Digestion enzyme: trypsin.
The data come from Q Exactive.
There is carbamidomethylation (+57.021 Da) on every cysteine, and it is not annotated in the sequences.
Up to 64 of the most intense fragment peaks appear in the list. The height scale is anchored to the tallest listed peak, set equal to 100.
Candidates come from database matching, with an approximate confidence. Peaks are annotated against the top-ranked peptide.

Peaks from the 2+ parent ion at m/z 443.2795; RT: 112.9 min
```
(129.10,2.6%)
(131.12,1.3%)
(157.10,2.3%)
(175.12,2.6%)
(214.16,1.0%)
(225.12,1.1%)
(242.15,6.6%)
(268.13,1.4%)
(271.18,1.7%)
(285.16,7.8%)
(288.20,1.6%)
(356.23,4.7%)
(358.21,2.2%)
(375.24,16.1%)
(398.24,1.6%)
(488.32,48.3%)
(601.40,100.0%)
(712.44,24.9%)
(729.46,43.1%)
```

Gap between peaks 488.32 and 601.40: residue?
Observed difference: 113.08. Matching residue: leucine or isoleucine (L/I). Residue mass: 113.08.

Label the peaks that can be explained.
y1 +R: 175.12
y2 +L: 288.20
y3 +S: 375.24
y4 +L: 488.32
y5 +I: 601.40
y6 +Q: 729.46
b1 +[Carbamyl]-L: 157.10
b2 +Q: 285.16
b3 +I: 398.24
y2-NH3: 271.18
y3-NH3: 358.21
y6-NH3: 712.44
y6-H2O++: 356.23
b2-NH3: 268.13
a1: 129.10
internal QI-CO: 214.16
internal QI: 242.15

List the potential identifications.
[Carbamyl]-LQILSLR
Posterior probability: 0.90
Competing matches: none

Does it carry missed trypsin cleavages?
Zero.

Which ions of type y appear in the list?
y1, y2, y3, y4, y5 and y6.

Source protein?
Ras suppressor protein 1 (RSU1, Q15404), residues 159 to 165.